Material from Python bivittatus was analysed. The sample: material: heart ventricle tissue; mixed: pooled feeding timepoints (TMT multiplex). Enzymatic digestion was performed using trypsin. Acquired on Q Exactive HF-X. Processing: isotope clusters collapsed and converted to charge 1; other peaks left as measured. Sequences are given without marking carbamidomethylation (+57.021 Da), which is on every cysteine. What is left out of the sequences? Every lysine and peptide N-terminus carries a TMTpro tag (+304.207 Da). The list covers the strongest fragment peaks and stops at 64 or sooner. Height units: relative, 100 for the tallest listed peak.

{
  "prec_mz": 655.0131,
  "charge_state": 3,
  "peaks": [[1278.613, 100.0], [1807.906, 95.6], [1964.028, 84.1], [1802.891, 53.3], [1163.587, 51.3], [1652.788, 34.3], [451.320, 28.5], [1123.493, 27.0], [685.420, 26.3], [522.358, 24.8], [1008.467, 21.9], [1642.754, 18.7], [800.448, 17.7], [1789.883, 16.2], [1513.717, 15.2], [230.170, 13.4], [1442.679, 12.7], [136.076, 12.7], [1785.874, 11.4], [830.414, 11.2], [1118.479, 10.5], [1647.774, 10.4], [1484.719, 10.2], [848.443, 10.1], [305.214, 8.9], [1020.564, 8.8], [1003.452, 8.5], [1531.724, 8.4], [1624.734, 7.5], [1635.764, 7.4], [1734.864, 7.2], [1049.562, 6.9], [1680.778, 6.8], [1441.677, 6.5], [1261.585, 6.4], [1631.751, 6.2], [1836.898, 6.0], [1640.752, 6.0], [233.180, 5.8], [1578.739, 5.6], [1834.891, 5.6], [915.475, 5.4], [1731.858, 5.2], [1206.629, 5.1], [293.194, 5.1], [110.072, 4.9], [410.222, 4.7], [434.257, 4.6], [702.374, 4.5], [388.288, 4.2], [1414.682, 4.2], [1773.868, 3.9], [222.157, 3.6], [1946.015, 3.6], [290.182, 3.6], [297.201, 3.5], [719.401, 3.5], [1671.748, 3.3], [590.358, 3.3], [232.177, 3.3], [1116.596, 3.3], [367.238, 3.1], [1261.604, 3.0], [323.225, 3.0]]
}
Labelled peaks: 451.320 y1, 522.358 y2, 685.420 y3, 800.448 y4, 915.475 y5, 434.257 b1, 590.358 b2, 719.401 b3, 848.443 b4, 1163.587 b7, 1278.613 b8, 1441.677 b9, 702.374 b3-NH3, 1261.585 b8-NH3, 136.076 imm. Y, 305.214 tag ion
Possible identities:
1. EREESLDDYAK [99%]
Formula: C72[13C]14H137N17[15N]4O30; Mass error: -0.8 ppm; Matched intensity: 34%; Backbone bonds with an ion: 9 of 10; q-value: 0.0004; Protein match: Carnitine O-palmitoyltransferase 1, muscle isoform (CPT1B, A0A9F2REA5); Location: 431-441; Species: Python bivittatus; Order taken from the database: S5-L6